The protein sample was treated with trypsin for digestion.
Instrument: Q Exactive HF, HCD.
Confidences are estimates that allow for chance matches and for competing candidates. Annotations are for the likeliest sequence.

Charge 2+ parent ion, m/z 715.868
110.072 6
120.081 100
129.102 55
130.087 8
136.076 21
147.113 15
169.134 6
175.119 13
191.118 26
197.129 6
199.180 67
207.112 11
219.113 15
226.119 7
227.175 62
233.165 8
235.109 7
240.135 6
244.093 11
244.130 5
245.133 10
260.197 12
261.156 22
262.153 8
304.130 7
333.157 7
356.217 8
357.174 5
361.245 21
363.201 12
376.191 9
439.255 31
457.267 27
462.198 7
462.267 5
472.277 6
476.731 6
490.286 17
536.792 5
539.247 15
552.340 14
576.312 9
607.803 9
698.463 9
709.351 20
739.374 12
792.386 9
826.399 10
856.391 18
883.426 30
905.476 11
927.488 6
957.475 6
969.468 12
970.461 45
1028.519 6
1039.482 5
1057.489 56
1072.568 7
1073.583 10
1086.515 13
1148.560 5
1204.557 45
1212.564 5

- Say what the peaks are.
  * 175.119 = y1 +R
* 262.153 = y2 +S
* 363.201 = y3 +T
* 462.267 = y4 +V
* 576.312 = y5 +N
* 739.374 = y6 +Y
* 826.399 = y7 +S
* 883.426 = y8 +G
* 970.461 = y9 +S
* 1057.489 = y10 +S
* 1204.557 = y11 +F
* 227.175 = b2 +LL
* 969.468 = b9
* 476.731 = y9-H2O++
* 1039.482 = y10-H2O
* 199.180 = a2
* 207.112 = int. FS-CO
* 235.109 = int. FS
* 120.081 = immonium F
* 136.076 = immonium Y

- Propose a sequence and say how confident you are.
  LLFSSGSYNVTSR (secure, 99%)
Probably mixed in: FANELM(+15.99)GLYDNK (2+), giving y1 147.113, b2 219.113, y2 261.156, b3 333.157, b4 462.198, y4 539.247, y6 709.351, y7 856.391, y10 1212.564